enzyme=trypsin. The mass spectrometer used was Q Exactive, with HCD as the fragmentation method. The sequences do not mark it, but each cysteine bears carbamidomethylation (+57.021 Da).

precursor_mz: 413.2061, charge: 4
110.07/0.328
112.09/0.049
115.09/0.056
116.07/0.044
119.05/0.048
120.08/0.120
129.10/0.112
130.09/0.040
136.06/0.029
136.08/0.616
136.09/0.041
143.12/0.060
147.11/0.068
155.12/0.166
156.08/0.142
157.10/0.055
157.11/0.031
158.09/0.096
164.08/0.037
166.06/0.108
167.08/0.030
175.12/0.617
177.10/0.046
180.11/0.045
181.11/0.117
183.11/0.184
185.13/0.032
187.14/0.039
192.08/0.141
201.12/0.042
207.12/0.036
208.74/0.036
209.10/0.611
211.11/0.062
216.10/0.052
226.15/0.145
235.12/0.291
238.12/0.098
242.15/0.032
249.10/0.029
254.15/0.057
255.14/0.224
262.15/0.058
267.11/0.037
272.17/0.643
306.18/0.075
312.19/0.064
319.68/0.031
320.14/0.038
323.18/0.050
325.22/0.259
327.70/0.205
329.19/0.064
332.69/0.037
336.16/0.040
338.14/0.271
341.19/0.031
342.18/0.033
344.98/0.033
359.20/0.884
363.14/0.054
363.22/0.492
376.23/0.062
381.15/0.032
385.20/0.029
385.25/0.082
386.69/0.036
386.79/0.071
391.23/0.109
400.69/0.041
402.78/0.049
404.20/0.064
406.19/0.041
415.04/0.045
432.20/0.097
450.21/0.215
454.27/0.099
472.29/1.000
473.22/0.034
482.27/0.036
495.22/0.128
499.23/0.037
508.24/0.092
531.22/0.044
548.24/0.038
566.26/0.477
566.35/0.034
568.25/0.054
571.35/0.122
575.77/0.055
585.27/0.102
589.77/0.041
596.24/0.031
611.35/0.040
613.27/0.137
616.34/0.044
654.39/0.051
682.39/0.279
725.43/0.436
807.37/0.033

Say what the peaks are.
175.12 y1 +R
272.17 y2 +P
359.20 y3 +S
180.11 y3²⁺
472.29 y4 +L
209.10 b2 +AH
338.14 b3 +E
566.26 b5 +ID
400.69 b7²⁺ +PH
508.24 b9²⁺ +TN
589.77 b10²⁺ +Y
157.11 y1-H2O
158.09 y1-NH3
255.14 y2-NH3
342.18 y3-NH3
320.14 b3-H2O
548.24 b5-H2O
499.23 b9-H2O²⁺
181.11 a2
183.11 internal LS-H2O
201.12 internal LS
207.12 internal PH-CO
216.10 internal TN
235.12 internal PH
249.10 internal HE-H2O
267.11 internal HE
336.16 internal PHT
450.21 internal PHTN
495.22 internal HEID
613.27 internal PHTNY
110.07 imm(H)
112.09 imm(R-NH3)
136.08 imm(Y)

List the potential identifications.
AHEIDPHTNYLSPR, probability 99%